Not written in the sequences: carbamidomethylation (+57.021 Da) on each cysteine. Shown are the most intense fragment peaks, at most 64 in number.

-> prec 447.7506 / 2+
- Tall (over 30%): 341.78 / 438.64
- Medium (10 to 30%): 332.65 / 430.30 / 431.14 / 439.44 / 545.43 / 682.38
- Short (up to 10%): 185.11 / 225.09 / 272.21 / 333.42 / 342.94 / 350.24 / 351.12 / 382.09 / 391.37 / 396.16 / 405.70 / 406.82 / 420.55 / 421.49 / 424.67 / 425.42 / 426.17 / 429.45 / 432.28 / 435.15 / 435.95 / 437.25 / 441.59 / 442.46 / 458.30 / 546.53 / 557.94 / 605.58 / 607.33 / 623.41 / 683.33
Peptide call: LVHSWPR
Conf.: secure, 99%
Modifications: none; Elemental formula: C42H63N13O9; Share of listed intensity explained: 70%; Backbone bonds with an ion: 5 of 6; Measured neutral mass: 893.487 Da; Residues whose order the peaks leave open: P6-R7
Identified fragments:
ion	m/z
a(2)	185.11
y(2)	272.21
y(5)-H2O²⁺	332.65
y(5)²⁺	341.78
b(3)	350.24
b(3) M+1	351.12
y(6)²⁺	391.37
b(4)	437.25
precursor-H2O²⁺	438.64
y(3)	458.30
y(4)	545.43
y(4) M+1	546.53
b(5)	623.41
y(5)	682.38
y(5) M+1	683.33

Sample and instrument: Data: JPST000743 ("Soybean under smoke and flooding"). Conditions of this sample: organism: Glycine max. The peptides result from digestion with trypsin. Instrument used: LTQ Orbitrap. The fragment scans are low resolution (about ±0.5 m/z).